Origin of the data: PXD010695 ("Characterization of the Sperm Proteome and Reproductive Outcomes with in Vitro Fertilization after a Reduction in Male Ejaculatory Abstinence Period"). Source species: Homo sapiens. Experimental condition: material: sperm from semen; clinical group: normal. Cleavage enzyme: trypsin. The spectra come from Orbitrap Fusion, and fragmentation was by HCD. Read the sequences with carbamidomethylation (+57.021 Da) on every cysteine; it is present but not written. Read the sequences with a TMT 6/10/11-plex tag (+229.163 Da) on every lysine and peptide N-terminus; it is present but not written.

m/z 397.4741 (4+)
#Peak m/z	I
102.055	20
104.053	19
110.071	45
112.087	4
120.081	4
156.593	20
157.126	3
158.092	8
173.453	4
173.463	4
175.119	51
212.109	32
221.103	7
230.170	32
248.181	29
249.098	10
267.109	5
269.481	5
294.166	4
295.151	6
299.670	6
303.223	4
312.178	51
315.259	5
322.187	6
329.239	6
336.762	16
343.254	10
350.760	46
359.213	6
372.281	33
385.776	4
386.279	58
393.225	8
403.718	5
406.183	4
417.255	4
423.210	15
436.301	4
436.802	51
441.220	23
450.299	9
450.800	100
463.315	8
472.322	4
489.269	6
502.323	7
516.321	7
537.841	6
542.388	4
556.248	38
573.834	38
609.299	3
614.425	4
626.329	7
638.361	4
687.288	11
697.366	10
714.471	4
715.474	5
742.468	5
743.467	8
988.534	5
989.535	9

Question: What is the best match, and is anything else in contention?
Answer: LKAEMDEHR, probability 0.99

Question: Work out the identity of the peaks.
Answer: 102.06 (imm. E) | 104.05 (imm. M) | 110.07 (imm. H) | 112.09 (imm. R-NH3) | 156.59 (y2^2) | 158.09 (y1-NH3) | 175.12 (y1) | 212.11 (y3-H2O^2) | 230.17 (cleaved tag) | 249.10 (internal EH-H2O) | 267.11 (internal EH) | 294.17 (y2-H2O) | 295.15 (y2-NH3) | 312.18 (y2) | 315.26 (a1) | 343.25 (b1) | 350.76 (b2^2) | 386.28 (b3^2) | 423.21 (y3-H2O) | 441.22 (y3) | 450.80 (b4^2) | 516.32 (b5^2) | 556.25 (y4) | 573.83 (b6^2) | 638.36 (b7^2) | 687.29 (y5)

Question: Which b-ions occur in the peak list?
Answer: b1, b2, b3, b4, b5, b6 and b7.

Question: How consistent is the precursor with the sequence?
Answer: The calculated value is m/z 397.4736, and the resulting error is +1.3 ppm.

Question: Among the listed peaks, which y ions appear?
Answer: y1, y2, y3, y4 and y5.